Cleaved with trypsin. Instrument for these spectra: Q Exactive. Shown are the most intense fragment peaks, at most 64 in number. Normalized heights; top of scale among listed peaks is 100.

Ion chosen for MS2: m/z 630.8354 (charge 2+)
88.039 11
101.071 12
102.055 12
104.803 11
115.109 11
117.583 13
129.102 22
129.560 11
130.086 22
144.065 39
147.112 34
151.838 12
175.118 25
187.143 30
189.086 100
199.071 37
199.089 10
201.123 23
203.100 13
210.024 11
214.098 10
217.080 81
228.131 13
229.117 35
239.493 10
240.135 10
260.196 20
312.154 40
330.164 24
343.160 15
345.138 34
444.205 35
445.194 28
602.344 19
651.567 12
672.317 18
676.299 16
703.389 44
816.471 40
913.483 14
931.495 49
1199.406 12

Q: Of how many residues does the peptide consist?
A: It has 11 residues.

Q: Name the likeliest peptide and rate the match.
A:
1. DTIDLTDQVIK 0.99

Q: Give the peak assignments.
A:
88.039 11 a1
101.071 12 Imm-Q
102.055 12 unassigned
104.803 11 unassigned
115.109 11 unassigned
117.583 13 unassigned
129.102 22 y1-H2O
129.560 11 unassigned
130.086 22 y1-NH3
144.065 39 unassigned
147.112 34 y1
151.838 12 unassigned
175.118 25 unassigned
187.143 30 unassigned
189.086 100 a2
199.071 37 b2-H2O
199.089 10 unassigned
201.123 23 int(ID-CO)
203.100 13 unassigned
210.024 11 unassigned
214.098 10 unassigned
217.080 81 b2
228.131 13 int(QV)
229.117 35 int(ID)
239.493 10 unassigned
240.135 10 unassigned
260.196 20 y2
312.154 40 b3-H2O
330.164 24 b3
343.160 15 int(DQV)
345.138 34 int(TDQ)
444.205 35 int(TDQV)
445.194 28 b4
602.344 19 y5
651.567 12 unassigned
672.317 18 unassigned
676.299 16 unassigned
703.389 44 y6
816.471 40 y7
913.483 14 y8-H2O
931.495 49 y8
1199.406 12 unassigned

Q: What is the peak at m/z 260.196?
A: The signal at m/z 260.196 is annotated y2: the last 2 residues (IK), charge 1+.

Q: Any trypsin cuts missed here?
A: No missed sites.

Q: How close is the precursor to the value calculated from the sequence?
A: Calculated m/z: 630.8377; error: -3.7 ppm.

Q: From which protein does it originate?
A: Putative Periplasmic chaperone Skp (NITMOv2_1689, A0A0K2GB62), residues 165 to 175.